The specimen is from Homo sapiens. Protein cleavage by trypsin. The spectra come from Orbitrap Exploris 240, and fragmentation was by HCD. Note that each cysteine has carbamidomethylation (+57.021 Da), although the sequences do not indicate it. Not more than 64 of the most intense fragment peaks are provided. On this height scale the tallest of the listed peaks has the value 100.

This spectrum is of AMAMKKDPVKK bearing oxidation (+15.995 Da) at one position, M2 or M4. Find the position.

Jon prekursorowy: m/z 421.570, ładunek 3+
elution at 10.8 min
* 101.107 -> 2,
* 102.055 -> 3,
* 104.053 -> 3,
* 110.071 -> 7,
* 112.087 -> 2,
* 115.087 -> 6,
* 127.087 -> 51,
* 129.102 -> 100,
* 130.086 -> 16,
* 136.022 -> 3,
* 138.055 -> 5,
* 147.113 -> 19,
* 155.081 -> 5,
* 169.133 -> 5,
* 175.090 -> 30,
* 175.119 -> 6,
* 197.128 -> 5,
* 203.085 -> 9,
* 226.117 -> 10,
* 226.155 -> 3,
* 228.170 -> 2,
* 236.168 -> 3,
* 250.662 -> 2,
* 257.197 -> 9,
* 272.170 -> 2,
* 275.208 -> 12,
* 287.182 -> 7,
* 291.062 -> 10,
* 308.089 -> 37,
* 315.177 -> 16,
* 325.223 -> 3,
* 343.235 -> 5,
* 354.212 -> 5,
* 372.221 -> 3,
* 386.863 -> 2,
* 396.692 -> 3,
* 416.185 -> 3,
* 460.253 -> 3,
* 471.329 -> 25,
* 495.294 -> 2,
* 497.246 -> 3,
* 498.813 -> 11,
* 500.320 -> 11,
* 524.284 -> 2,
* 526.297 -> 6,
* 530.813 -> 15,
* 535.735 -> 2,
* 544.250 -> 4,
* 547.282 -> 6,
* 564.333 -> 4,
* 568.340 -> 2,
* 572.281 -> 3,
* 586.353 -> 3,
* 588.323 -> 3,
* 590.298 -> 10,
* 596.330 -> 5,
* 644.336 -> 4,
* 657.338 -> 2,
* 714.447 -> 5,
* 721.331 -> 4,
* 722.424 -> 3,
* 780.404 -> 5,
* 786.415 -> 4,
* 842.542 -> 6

The ions b2 at 203.085, y8++ at 495.294 and y9++ at 530.813 fit M4 and not M2. Modification site M4, peptide AMAM[Oxidation]KKDPVKK.

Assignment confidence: 99%
Ion assignments:
  101.11 immonium K
  104.05 immonium M
  129.10 y1-H2O
  130.09 y1-NH3
  147.11 y1
  175.09 a2
  203.09 b2
  236.17 y4++
  257.20 y2-H2O
  275.21 y2
  325.22 int PVK
  354.21 y9+++
  372.22 int KKD
  396.69 b7++
  471.33 y4
  495.29 y8++
  498.81 y9-CH4SO++
  530.81 y9++
  564.33 y10-CH4SO++
  568.34 y5-H2O
  586.35 y5
  596.33 y10++
  714.45 y6
  842.54 y7